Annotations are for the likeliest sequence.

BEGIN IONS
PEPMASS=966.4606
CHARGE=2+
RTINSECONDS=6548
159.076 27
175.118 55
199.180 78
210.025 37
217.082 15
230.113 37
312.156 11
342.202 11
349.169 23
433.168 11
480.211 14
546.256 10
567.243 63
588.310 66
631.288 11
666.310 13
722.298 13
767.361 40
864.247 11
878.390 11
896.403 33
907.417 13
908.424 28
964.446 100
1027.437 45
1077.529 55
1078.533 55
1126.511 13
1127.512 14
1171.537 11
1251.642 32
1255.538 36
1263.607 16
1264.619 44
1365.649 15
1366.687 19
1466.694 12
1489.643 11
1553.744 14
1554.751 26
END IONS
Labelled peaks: 349.169 (y3), 480.211 (y4), 567.243 (y5), 666.310 (y6), 767.361 (y7), 896.403 (y8), 1027.437 (y9), 1126.511 (y10), 1255.538 (y11), 1489.643 (y13), 342.202 (b3), 1365.649 (b12), 878.390 (y8-H2O), 199.180 (a2), 1127.512 (y10 isotope)
Candidate sequences:
#1 LIDTSFEVMETVSMSDK [fairly confident]
Chemical formula: C82H134N18O31S2
Explained intensity: 37%
Backbone bonds with an ion: 11 of 16
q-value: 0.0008
Protein: Apolipoprotein B-100 (LOC106571178, A0A1S3M854)
Position in protein: 1409-1425
Organism: Salmo salar
Stretches of unproven order: L1-D3, S5-F6, S15-K17

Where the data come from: Biological source: Salmo salar. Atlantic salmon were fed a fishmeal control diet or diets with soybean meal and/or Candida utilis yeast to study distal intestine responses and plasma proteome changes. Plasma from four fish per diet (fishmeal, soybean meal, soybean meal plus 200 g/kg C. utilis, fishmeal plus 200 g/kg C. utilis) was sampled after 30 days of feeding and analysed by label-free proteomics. Protein cleavage by trypsin. For these measurements the instrument was Q Exactive.